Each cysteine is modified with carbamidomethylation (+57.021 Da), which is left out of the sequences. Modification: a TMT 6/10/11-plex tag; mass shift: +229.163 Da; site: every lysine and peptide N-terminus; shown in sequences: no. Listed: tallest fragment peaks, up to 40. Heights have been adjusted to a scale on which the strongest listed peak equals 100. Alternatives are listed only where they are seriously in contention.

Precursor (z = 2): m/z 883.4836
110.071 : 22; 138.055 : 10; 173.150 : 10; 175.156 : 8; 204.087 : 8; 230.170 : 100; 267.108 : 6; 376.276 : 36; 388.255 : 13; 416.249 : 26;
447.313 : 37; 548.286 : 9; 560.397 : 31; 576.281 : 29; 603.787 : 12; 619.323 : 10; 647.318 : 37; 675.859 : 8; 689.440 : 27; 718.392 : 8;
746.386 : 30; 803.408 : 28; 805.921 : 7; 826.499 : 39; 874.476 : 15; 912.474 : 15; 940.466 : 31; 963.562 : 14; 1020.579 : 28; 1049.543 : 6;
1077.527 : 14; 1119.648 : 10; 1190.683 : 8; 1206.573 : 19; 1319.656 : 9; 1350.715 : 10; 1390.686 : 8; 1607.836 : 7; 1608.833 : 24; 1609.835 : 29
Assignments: y1 at 376.276; y2 at 447.313; y3 at 560.397; y4 at 689.440; y5 at 826.499; y6 at 963.562; y7 at 1020.579; y8 at 1119.648; y9 at 1190.683; y10 at 1350.715; y10++ at 675.859; b1 at 416.249; b2 at 576.281; b3 at 647.318; b4 at 746.386; b5 at 803.408; b6 at 940.466; b7 at 1077.527; b8 at 1206.573; b8++ at 603.787; b9 at 1319.656; b10 at 1390.686; a1 at 388.255; a2 at 548.286; a3 at 619.323; a4 at 718.392; a6 at 912.474; precursor-H2O++ at 874.476; internal-HE at 267.108; imm H at 110.071; cleaved tag at 230.170
Match: WCAVGHHEIAK
Posterior probability: 99%
Mods: only the fixed ones
Elemental formula: C74[13C]8H126N20[15N]2O19S
Calculated monoisotopic mass: 1764.9499 Da
Explained intensity: 86%
Cleavages seen: 10 of 10
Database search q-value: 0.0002
Observed mass: 1764.953 Da
Order taken from the database: none

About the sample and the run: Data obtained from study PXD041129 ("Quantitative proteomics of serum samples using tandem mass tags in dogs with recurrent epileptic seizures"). Biological source: Canis lupus. Conditions of this sample: material: serum. Digestion protease: trypsin. Spectra from Q Exactive.